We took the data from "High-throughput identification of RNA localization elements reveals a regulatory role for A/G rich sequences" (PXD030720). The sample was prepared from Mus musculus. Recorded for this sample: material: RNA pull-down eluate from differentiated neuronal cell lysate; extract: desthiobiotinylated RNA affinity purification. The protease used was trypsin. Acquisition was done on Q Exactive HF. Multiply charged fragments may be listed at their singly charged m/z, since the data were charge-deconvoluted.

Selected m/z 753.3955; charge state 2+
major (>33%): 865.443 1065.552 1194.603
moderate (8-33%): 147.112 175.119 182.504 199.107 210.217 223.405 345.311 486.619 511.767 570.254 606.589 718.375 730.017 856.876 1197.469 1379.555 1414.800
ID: TPIESLFIEATER - confident
Chemical formula: C67H108N16O23
Error: -0.6 ppm
Source protein: Unconventional myosin-IXb (Myo9b, Q9QY06)
Species: Mus musculus
Precursor neutral mass: 1504.776 Da
Annotated peaks: 1065.552 = y9 | 865.443 = y7 | 1194.603 = y10 | 718.375 = y6 | 199.107 = b2 | 175.119 = y1